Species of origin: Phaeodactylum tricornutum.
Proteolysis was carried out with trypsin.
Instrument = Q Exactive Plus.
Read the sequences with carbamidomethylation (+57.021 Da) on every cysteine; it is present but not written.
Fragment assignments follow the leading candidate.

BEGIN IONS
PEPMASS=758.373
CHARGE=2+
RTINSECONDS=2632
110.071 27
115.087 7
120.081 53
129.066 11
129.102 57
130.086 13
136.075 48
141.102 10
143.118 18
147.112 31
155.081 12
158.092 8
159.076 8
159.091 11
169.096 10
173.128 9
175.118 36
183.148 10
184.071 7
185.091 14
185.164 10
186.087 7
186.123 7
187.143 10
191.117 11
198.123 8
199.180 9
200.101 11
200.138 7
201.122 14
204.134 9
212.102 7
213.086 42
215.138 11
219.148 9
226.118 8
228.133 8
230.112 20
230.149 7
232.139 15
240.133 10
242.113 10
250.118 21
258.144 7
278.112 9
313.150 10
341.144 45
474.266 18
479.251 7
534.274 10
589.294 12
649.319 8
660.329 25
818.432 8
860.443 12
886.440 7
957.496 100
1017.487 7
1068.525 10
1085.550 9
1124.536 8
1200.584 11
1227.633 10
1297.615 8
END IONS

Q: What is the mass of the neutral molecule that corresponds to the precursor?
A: 1514.731 Da [(m/z − 1.00728) × 2].

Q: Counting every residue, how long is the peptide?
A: Length: 14 residues.

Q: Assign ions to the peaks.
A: {"957.496": "y9", "120.081": "immonium F", "341.144": "int(PDQ)", "175.118": "y1", "660.329": "y6", "474.266": "y4", "232.139": "y2", "860.443": "y8", "589.294": "y5", "1200.584": "y11", "191.117": "a2", "534.274": "y10-H2O^2+", "1068.525": "y10-NH3", "1085.550": "y10", "158.092": "y1-NH3", "649.319": "y12^2+", "479.251": "y9^2+"}

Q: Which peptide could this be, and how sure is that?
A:
- FAPDQPTVADIEGR [99%]

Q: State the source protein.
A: Association with the SNF1 complex (ASC) domain-containing protein (PHATRDRAFT_46289, B7G0Q5), residues 173 to 186.